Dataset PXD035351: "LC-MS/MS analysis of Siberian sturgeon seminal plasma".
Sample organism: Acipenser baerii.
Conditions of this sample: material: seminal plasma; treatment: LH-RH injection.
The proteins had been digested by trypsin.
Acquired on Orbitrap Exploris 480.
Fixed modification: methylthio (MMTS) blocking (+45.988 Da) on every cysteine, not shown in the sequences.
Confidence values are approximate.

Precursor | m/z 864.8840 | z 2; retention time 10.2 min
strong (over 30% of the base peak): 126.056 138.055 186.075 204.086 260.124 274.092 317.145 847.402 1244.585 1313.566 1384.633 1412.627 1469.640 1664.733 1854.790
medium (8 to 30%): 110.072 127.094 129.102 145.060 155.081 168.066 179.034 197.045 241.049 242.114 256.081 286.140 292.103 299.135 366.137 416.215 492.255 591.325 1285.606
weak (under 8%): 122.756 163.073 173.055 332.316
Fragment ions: y2 163.073; y3 260.124; y4 317.145; y5 416.215; y13 1244.585; b2 173.055; b14 1313.566; b15 1412.627; b16 1469.640; y3-H2O 242.114; y4-H2O 299.135; a2 145.060; a15 1384.633; internal GP 155.081
Peptide: GDSGPAGRP[+15.9949]GEQGMVGPSG
Estimated confidence: 80%
Close rivals: GDSGPAGRPGEQGM[+15.9949]VGPSG [10%]
The site of the modification is ambiguous.
Observed mass: 1727.753 Da